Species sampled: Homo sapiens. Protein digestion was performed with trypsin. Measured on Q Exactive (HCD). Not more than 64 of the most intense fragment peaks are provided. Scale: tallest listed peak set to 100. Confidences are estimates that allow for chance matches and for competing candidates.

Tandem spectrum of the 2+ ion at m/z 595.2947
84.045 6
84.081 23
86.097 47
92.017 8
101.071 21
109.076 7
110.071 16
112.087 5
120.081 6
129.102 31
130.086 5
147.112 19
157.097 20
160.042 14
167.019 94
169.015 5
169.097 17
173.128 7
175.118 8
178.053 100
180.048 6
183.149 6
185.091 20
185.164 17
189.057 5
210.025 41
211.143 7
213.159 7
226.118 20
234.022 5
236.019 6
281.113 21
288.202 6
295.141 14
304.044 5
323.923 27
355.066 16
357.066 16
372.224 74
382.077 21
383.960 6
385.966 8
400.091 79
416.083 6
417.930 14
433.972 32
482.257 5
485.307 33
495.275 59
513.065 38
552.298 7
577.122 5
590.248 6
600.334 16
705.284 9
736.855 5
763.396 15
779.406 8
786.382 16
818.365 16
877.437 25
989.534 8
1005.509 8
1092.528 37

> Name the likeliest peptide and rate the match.
PSQNYDLPQK (confident)

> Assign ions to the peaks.
84.045 (imm(Q-NH3)); 84.081 (imm(K-NH3)); 86.097 (imm(L/I)); 101.071 (imm(Q)); 129.102 (y_1-H2O+); 130.086 (y_1-NH3+); 147.112 (y_1+); 157.097 (a_2+); 185.091 (b_2+); 295.141 (b_3-H2O+); 372.224 (y_3+); 485.307 (y_4+); 590.248 (b_5+); 600.334 (y_5+); 705.284 (b_6+); 763.396 (y_6+); 818.365 (b_7+); 877.437 (y_7+); 1092.528 (y_9+)

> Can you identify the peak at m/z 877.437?
m/z: 877.437 | Ion: y_7+ | Description: the last 7 residues (NYDLPQK), charge 1+

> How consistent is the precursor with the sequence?
The calculated m/z is 595.2960, so the error is -2.2 ppm.

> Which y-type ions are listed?
y1, y3, y4, y5, y6, y7 and y9.

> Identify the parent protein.
Zinc finger protein 227 (ZNF227, Q86WZ6), residues 2 to 11.